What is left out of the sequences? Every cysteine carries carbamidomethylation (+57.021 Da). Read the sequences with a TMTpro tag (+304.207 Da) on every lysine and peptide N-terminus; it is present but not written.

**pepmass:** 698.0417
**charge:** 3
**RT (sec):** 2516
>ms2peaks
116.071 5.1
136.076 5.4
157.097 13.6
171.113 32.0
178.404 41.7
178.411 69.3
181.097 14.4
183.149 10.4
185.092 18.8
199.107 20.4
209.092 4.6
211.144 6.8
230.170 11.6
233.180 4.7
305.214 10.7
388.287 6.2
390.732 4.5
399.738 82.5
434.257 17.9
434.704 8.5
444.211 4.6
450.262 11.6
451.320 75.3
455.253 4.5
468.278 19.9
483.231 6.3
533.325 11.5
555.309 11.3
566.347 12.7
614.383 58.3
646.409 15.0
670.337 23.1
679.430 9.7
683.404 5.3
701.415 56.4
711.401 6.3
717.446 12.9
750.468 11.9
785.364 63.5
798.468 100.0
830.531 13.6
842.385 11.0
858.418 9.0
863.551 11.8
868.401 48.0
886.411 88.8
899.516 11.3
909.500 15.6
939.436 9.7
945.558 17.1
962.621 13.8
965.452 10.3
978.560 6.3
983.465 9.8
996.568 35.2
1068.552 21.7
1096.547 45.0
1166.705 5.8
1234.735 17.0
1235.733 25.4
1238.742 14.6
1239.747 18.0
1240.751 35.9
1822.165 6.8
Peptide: YSDDTPLPTPSYK
Assignment confidence: confident
Mods: only the fixed ones
Molecular formula: C83[13C]14H148N16[15N]4O30
Calculated monoisotopic mass: 2091.1021 Da
Precursor mass error: +0.5 ppm
Bonds covered: 12 of 12
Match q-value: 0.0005
Measured neutral mass: 2091.103 Da
Annotation: {"798.47": "y4", "886.41": "b5", "399.74": "y4^2+", "451.32": "y1", "785.36": "b4", "614.38": "y2", "701.42": "y3", "868.40": "b5-H2O", "1096.55": "b7", "996.57": "y6", "171.11": "internal TP-CO", "670.34": "b3", "1068.55": "a7", "199.11": "internal TP", "468.28": "b1", "185.09": "internal PS", "181.10": "internal TP-H2O", "157.10": "internal PS-CO", "450.26": "y5^2+", "555.31": "b2", "899.52": "y5", "305.21": "intact tag", "183.15": "internal PL-CO", "965.45": "b6-H2O", "983.47": "b6", "858.42": "a5", "211.14": "internal PL", "978.56": "y6-H2O", "136.08": "imm. Y", "683.40": "y3-H2O", "390.73": "y4-H2O^2+"}
Likely also present: EVLAIDK (2+, m/z 698.44): b2 533.33, y2 566.35, b3 646.41, y3 679.43, b4 717.45, y4 750.47, b5 830.53, y5 863.55, b6 945.56, y6 962.62

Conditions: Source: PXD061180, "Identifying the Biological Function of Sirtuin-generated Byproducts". organism=Homo sapiens. Sample conditions: strain: HCT116; material: cell lysate; extract: soluble fraction after 48-58 °C heat gradient; multiplexed treatments: water control, O-acetyl-ADP-ribose, ADP-ribose, nicotinamide, NAD, AMP (1 mM each). The digest was prepared with trypsin. How were the spectra acquired? On Orbitrap Fusion Lumos, using HCD.